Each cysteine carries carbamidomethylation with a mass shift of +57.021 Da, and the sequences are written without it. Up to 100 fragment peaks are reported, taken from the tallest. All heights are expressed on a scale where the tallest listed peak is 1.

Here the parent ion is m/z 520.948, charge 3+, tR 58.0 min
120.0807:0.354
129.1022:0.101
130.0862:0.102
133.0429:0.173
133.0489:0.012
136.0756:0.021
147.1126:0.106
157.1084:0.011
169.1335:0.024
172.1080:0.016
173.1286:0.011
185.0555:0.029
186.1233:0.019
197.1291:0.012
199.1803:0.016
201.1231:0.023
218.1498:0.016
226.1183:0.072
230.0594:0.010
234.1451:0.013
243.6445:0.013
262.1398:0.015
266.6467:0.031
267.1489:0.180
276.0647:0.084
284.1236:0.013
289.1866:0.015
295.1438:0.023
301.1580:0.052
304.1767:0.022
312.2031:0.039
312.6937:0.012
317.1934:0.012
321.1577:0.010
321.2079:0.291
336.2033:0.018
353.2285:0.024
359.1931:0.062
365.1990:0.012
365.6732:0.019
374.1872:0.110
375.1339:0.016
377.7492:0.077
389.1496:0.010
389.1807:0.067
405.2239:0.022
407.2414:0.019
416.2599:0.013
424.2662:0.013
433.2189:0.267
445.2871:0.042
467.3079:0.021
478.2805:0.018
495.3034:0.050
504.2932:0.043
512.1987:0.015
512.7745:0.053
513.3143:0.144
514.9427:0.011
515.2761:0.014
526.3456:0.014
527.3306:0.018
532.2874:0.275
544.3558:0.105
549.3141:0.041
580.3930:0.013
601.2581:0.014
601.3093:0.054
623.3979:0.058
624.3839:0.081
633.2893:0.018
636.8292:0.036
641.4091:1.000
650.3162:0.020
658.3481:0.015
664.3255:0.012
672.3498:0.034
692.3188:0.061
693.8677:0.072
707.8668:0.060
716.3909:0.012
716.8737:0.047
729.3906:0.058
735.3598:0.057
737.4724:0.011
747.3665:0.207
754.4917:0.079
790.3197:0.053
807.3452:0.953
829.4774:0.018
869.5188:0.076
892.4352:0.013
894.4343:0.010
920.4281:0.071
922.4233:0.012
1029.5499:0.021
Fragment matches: 147.1126 y1 | 218.1498 y2 | 289.1866 y3 | 445.2871 y4 | 544.3558 y5 | 641.4091 y6 | 321.2079 y6^2 | 754.4917 y7 | 377.7492 y7^2 | 869.5188 y8 | 1029.5499 y9 | 515.2761 y9^2 | 304.1767 b2 | 433.2189 b3 | 532.2874 b4 | 266.6467 b4^2 | 692.3188 b5 | 807.3452 b6 | 920.4281 b7 | 636.8292 b10^2 | 672.3498 b11^2 | 707.8668 b12^2 | 129.1022 y1-H2O | 130.0862 y1-NH3 | 201.1231 y2-NH3 | 527.3306 y5-NH3 | 624.3839 y6-NH3 | 312.6937 y6-NH3^2 | 737.4724 y7-NH3 | 693.8677 y12-H2O^2 | 790.3197 b6-NH3 | 405.2239 a3 | 504.2932 a4 | 664.3255 a5 | 892.4352 a7 | 514.9427 parent-H2O^3 | 169.1335 int(PV-CO) | 197.1291 int(PV) | 276.0647 int(CD) | 353.2285 int(PVR) | 375.1339 int(VCD) | 389.1496 int(EVC) | 424.2662 int(PVRA) | 495.3034 int(PVRAA) | 120.0807 Imm-F | 133.0429 Imm-C(cam)
Best match: RFEVCDLPVRAAK, probability 0.99
Mods: only the fixed ones | Calculated mass: 1559.8242 Da | Bond coverage: 11 of 12 | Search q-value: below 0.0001 | Protein's organism: Trichoplusia ni | Neutral mass: 1559.822 Da

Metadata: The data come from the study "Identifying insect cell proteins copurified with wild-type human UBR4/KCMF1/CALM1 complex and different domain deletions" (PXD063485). This sample is of Trichoplusia ni origin. Sample details: strain: High Five cells; material: purified recombinant human UBR4/KCMF1/CALM1 complex with copurified insect proteins; extract: HisTrap affinity and size-exclusion purification. Protease: trypsin. Acquisition: HCD on Orbitrap Exploris 480.